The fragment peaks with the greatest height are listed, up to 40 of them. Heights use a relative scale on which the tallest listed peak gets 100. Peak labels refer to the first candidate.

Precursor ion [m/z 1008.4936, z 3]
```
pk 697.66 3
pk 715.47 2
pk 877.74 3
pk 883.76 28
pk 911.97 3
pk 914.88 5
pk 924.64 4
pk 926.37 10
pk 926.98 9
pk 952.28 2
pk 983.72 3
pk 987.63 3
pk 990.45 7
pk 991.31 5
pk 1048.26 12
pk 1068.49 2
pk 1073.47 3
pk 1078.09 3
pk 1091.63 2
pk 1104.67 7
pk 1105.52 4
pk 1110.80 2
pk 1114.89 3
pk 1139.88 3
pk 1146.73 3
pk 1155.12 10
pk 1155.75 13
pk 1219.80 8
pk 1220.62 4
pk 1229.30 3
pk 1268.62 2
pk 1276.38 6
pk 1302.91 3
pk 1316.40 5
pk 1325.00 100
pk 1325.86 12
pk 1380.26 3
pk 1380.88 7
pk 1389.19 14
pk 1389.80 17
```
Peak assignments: y22++ at 1325.00, y22+++ at 883.76, y23++ at 1389.19, y17++ at 1048.26, y19++ at 1155.12, y15++ at 926.37, y20++ at 1219.80, y16++ at 990.45, y18++ at 1104.67, y21++ at 1276.38, b18++ at 1091.63, b6 at 715.47
Putative IDs:
1) FVEPLETLDEVYEEIM[+15.9949]DLLEDPRGR [90%]
Mods: oxidation on M16
Formula: C133H207N31O47S
Theoretical neutral mass: 3022.4481 Da

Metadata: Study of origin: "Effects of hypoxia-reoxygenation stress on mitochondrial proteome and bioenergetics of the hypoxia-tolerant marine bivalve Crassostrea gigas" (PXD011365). Sample origin: Magallana gigas. Recorded for this sample: material: gill mitochondria. Protease: trypsin. The spectra were recorded with CID fragmentation. Fragment m/z values are accurate only to about 0.5.